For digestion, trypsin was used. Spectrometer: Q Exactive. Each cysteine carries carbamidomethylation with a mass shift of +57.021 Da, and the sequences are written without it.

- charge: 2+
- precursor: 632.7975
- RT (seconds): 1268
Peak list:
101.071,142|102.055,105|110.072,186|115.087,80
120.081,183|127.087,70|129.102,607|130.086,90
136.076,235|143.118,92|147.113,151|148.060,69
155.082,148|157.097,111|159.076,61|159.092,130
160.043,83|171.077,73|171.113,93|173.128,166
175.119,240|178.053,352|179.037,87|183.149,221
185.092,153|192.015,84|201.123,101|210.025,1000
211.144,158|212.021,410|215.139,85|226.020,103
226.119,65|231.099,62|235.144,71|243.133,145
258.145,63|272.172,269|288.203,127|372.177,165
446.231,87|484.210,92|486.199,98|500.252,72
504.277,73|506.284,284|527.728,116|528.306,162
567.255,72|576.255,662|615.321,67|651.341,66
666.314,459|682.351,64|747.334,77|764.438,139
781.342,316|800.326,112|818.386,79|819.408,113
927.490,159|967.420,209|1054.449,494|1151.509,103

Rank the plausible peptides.
  LPSWDCPHPR (0.99)

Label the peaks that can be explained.
imm. H 110.072
imm. W 159.092
y1 175.119
a2 183.149
b2 211.144
y2 272.172
y7++ 484.210
PSWD internal 486.199
y4 506.284
y8++ 527.728
y9-H2O++ 567.255
y9++ 576.255
y5 666.314
y6 781.342
y7 967.420
y8 1054.449
y9 1151.509

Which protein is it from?
CCN family member 5 (CCN5, O76076), residues 140 to 149.